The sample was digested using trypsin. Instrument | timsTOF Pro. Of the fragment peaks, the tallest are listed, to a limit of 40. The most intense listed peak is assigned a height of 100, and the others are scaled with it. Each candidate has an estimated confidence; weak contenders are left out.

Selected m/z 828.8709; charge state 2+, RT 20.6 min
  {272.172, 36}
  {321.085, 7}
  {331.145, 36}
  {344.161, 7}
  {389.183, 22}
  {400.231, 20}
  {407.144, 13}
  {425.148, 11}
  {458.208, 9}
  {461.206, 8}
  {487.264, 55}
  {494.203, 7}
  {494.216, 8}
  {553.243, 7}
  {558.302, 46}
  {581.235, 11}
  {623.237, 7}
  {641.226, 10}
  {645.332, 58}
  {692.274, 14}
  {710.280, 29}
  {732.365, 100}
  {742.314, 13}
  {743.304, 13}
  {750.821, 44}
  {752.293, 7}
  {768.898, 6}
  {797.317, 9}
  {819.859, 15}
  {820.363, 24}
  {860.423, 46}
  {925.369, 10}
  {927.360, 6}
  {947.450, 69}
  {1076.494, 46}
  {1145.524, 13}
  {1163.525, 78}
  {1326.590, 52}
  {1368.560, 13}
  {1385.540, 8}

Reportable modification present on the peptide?
Yes, this peptide has propionamide on C3.

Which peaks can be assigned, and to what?
mz,ion
272.172,y2
331.145,b3
400.231,y3
425.148,int C[+71.0371]YS
487.264,y4
494.203,b4
553.243,a5
558.302,y5
581.235,b5
645.332,y6
692.274,b6-H2O
710.280,b6
732.365,y7
742.314,y13-NH3^2
750.821,y13^2
797.317,b7
819.859,parent-H2O^2
820.363,parent-NH3^2
860.423,y8
925.369,b8
947.450,y9
1076.494,y10
1145.524,y11-H2O
1163.525,y11
1326.590,y12
1368.560,b13-NH3
1385.540,b13

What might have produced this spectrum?
GVC[+71.0371]YSESQSSASQPR
Probability correct: 0.99

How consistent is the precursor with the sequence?
The computed m/z is 828.8678; the error is therefore +3.8 ppm.

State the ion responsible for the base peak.
m/z 732.365 is due to y7, that is, the last 7 residues (SSASQPR), charge 1+.

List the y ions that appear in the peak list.
y2, y3, y4, y5, y6, y7, y8, y9, y10, y11, y12 and y13.